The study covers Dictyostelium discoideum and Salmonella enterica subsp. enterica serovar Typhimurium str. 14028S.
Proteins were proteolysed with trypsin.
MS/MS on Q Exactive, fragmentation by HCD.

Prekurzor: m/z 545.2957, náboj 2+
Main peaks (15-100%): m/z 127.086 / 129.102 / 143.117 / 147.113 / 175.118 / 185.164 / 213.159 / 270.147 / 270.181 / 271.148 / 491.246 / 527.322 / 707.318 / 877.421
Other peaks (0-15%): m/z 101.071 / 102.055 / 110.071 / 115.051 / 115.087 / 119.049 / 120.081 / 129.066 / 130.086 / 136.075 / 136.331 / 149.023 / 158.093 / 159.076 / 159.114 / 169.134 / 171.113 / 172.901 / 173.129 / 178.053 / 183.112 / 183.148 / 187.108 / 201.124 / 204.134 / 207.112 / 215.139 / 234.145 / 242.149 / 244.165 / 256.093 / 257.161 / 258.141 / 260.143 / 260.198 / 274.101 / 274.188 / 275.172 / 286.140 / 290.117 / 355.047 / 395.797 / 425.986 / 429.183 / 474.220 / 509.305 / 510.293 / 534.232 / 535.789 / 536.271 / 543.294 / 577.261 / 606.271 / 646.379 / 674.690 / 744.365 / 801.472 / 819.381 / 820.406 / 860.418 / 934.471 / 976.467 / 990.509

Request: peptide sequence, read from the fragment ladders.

The precursor is at m/z 545.2957, its charge is 2+, and its neutral mass is 1088.577 Da.

From the C-terminus, the y series, with water plus one proton (19.018) as its origin:
y1 147.113: +128.095 = K
y2 275.172: +128.059 = Q
y4 491.246: +216.074 = a gap consistent with D + T, or E + S
y5 606.271: +115.025 = D
y6 707.318: +101.047 = T
y7 820.406: +113.088 = L/I
y8 877.421: +57.015 = G
y9 990.509: +113.088 = L/I
Subtracting the last y ion from MH+: 99.08 = V

We read the b series from the N-terminus, starting from a proton (1.007):
b2 213.159: +212.152 = a gap consistent with L/I + V
b3 270.181: +57.022 = G

These steps get as far as VLGLTD<216.074>QK, leaving the gaps open. Each L may be isoleucine.

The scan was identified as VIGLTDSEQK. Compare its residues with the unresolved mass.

- SE: calculated 216.075, observed 216.074
The peptide's calculated mass is 1088.571 Da.

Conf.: 90%
Identified fragments:
ion	m/z
imm Q	101.07
imm E	102.06
y1-H2O	129.10
y1-NH3	130.09
int. IG-CO	143.12
y1	147.11
int. IG	171.11
a2	185.16
b2	213.16
int. LT	215.14
y2-H2O	257.16
y2-NH3	258.14
b3	270.18
y2	275.17
y4-NH3	474.22
y4	491.25
y5	606.27
y6	707.32
y7	820.41
y8	877.42
y9	990.51